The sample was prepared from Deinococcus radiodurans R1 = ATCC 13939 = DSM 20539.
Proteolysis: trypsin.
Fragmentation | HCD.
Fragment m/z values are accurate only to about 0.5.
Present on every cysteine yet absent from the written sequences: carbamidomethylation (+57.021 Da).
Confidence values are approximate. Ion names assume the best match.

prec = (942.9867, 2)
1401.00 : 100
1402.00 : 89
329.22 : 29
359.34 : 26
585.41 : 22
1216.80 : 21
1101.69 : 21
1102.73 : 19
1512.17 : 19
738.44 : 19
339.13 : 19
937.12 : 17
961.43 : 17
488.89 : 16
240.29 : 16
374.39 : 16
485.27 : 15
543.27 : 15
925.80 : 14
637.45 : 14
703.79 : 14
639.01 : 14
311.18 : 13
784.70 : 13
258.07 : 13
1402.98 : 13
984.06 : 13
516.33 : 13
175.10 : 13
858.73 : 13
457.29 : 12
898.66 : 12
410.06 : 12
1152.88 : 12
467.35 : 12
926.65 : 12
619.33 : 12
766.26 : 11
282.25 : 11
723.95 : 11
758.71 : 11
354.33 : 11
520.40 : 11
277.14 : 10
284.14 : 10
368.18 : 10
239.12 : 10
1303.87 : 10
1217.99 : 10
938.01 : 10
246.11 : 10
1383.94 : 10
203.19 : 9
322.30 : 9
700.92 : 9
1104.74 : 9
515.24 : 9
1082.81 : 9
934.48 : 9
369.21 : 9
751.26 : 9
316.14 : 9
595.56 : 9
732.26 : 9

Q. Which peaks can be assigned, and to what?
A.
ion	m/z
y1	175.10
b3-H2O	240.29
b3	258.07
a4	329.22
y3	359.34
a5	457.29
b5-H2O	467.35
b5	485.27
y5	585.41
y13++	700.92
b8 or y7-NH3	784.70
y8	858.73
y10	1101.69
y11	1216.80
y11 M+1	1217.99
y12	1303.87
y13	1401.00
y13 M+1	1402.00

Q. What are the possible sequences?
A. LGSVQPSDENGTDLLAIR
Confidence: 99%

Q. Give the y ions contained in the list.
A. y1, y3, y5, y8, y10, y11, y12 and y13.

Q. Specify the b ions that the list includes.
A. b3 and b5.

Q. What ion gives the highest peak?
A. The identity of the m/z 1401.00 peak is y13: the last 13 residues (PSDENGTDLLAIR), charge 1+.

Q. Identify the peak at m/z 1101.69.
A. Ion: y10. m/z: 1101.69. Corresponds to the last 10 residues (ENGTDLLAIR), charge 1+.